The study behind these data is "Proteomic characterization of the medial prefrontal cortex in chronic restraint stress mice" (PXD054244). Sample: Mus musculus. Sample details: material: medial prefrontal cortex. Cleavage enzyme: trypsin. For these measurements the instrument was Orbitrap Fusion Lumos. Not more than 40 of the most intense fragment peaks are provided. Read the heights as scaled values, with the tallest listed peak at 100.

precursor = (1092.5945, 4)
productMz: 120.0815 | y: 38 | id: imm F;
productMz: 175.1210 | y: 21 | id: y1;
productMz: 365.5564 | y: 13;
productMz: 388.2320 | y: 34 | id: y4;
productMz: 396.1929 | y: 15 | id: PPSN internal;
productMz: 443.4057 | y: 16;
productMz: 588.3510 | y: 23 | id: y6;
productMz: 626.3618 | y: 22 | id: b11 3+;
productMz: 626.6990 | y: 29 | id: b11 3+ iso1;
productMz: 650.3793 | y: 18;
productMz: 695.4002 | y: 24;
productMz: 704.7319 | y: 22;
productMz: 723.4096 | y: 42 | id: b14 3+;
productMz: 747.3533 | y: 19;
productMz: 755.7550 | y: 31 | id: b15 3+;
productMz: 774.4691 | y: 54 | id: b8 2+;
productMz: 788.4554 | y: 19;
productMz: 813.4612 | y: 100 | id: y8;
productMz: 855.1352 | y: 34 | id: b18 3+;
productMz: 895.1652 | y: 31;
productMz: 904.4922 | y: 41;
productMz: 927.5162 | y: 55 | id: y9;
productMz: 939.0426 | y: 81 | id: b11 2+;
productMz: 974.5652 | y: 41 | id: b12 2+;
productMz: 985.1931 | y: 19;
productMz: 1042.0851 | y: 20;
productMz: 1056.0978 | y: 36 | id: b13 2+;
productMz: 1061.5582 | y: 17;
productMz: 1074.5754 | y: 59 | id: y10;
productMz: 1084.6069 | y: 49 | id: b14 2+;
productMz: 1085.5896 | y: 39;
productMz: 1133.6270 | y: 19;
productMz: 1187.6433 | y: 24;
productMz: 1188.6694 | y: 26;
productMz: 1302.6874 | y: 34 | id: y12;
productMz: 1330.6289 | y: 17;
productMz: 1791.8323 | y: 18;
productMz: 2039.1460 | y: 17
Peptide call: [TMTpro]-RLNSK[TMTpro]PQDLTDAYGPPSNFLEIDIFNPQTVGVGR [high, 90%]
Mass error: +6.5 ppm
Bond coverage: 14 of 33
Taxon: Mus musculus
Measured neutral mass: 4366.349 Da
Stretches of unproven order: R1-D8, L9-D11, P16-N18, F19-I22, D23-I24, P27-Q28, T29-V30, G31-G33